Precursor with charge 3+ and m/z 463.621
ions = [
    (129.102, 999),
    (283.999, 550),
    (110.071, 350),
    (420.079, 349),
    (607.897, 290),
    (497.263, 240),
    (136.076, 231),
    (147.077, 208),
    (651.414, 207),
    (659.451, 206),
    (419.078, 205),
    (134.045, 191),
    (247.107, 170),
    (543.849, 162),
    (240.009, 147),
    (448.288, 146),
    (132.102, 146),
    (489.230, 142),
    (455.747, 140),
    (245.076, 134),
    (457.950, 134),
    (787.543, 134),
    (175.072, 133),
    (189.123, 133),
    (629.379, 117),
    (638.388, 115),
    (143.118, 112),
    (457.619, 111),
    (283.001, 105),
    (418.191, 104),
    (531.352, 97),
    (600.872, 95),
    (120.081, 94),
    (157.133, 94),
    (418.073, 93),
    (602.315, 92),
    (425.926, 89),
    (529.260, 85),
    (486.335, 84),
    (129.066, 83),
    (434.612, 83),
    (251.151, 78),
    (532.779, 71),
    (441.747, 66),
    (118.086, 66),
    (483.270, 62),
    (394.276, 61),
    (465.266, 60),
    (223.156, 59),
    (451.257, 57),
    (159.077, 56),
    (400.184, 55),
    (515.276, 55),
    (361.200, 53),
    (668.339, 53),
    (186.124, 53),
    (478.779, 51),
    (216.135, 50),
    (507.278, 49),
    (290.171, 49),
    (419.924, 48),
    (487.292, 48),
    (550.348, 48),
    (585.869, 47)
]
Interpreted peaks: 132.102 y1; 189.123 y2; 290.171 y3; 531.352 y5; 659.451 y6; 787.543 y7; 394.276 y7(2+); 486.335 y9(2+); 543.849 y10(2+); 607.897 y11(2+); 651.414 y12(2+); 434.612 y12(3+); 175.072 b2; 418.191 b4; 489.230 b5; 602.315 b6; 550.348 b10(2+); 600.872 b11(2+); 629.379 b12(2+); 400.184 b4-18; 147.077 a2; 457.619 parent-18(3+); 457.950 parent-17(3+)
Leading candidate: SSKDAIKKKLTGI
Confidence in the match: near certain
PTMs: none | Bond coverage: 11 of 12 | Protein: Cofilin-1 (CFL1, P23528) | Location: 119-131 | Taxon: Homo sapiens | Stretches of unproven order: K9-L10

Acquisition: The study's record names Escherichia coli and Homo sapiens. Conditions of this sample: strain: A549; material: cells. These peptides were analyzed without prior protease digestion. Setup: Orbitrap Exploris 480, HCD.